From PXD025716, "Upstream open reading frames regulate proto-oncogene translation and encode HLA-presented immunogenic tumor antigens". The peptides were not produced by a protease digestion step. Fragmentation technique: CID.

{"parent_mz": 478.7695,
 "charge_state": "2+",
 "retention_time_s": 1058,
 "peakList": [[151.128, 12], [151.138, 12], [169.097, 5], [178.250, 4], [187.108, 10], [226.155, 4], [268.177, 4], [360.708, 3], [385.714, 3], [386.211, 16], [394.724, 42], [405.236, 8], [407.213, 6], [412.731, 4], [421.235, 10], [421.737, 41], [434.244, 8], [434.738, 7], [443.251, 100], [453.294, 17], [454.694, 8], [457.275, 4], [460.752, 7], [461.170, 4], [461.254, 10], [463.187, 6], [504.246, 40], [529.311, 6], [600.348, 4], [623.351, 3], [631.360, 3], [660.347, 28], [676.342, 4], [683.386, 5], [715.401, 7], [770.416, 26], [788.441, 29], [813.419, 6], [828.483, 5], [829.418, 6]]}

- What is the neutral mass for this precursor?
  In daltons, 955.524, from (m/z − 1.00728) × 2.

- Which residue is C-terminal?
  Residue: phenylalanine (F).

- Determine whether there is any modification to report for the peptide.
  Modifications to report: none.

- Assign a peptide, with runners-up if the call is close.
  APKRPPSGF
Est. probability: 0.99

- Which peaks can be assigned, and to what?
  b2+	169.10
PK internal	226.16
y7-NH3++	386.21
y7++	394.72
y8-H2O++	434.24
y8-NH3++	434.74
y8++	443.25
b4+	453.29
y5+	504.25
y6+	660.35
y7+	788.44

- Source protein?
  High mobility group protein B3 (HMGB3, O15347), residues 92 to 100.

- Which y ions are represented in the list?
  y5, y6, y7 and y8.

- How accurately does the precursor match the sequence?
  We calculate m/z 478.7693, so the error is +0.5 ppm.

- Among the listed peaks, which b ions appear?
  b2 and b4.